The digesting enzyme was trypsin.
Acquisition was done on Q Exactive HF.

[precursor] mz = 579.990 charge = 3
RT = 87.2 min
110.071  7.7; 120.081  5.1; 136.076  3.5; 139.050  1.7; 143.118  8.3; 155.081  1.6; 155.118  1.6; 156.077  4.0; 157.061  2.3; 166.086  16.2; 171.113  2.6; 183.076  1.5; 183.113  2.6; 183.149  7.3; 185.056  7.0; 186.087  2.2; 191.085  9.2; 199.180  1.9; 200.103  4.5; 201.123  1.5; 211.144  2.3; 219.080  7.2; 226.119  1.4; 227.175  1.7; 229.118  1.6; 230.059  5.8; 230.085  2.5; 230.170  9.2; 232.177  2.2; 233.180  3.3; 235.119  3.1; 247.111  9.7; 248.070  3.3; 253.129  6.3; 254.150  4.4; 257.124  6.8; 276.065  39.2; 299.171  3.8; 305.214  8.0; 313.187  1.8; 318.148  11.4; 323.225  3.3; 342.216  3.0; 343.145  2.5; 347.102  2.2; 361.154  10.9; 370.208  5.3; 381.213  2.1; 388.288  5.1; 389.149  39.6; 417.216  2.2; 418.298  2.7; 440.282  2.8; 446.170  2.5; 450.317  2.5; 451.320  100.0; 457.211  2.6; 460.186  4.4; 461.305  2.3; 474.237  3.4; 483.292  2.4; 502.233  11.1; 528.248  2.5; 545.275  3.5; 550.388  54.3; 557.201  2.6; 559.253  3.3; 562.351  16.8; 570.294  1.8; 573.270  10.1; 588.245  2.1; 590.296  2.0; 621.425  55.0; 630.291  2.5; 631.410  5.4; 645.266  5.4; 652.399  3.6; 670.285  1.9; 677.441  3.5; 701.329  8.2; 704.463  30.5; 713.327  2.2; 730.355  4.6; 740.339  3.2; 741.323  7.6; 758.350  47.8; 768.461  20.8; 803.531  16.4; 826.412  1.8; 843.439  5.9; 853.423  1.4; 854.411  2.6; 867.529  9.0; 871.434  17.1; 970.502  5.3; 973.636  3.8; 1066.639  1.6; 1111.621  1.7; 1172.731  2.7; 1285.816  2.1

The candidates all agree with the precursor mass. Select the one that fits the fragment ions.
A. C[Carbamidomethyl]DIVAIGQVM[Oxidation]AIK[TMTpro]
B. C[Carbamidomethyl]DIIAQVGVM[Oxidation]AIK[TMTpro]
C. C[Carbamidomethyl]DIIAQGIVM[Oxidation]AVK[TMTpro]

C[Carbamidomethyl]DIIAQGIVM[Oxidation]AVK[TMTpro], option C. The b and y ion matches total 5 for A, 6 for B and 13 for C.

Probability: 99%
Interpreted peaks:
y1 +K[TMTpro]: 451.320
y2 +V: 550.388
y3 +A: 621.425
y4 +M[Oxidation]: 768.461
y5 +V: 867.529
b2 +C[Carbamidomethyl]D: 276.065
b3 +I: 389.149
b4 +I: 502.233
b5 +A: 573.270
b6 +Q: 701.329
b7 +G: 758.350
b8 +I: 871.434
b9 +V: 970.502
y4-CH4SO: 704.463
y5-CH4SO: 803.531
y7-CH4SO: 973.636
y9-CH4SO: 1172.731
y10-CH4SO: 1285.816
b7-H2O: 740.339
b7-NH3: 741.323
b8-H2O: 853.423
b8-NH3: 854.411
a2: 248.070
a3: 361.154
a4: 474.237
a5: 545.275
a7: 730.355
a8: 843.439
internal-GI-CO: 143.118
internal-GI: 171.113
internal-QG: 186.087
internal-M[Oxidation]A-CO: 191.085
internal-II-CO: 199.180
internal-AQ: 200.103
internal-DI-CO: 201.123
internal-M[Oxidation]A: 219.080
internal-II: 227.175
internal-DI: 229.118
internal-VM[Oxidation]: 247.111
internal-AQG: 257.124
internal-QGI: 299.171
internal-IAQ: 313.187
internal-VM[Oxidation]A: 318.148
internal-IAQG: 370.208
internal-GIVM[Oxidation]: 417.216
tag ion: 305.214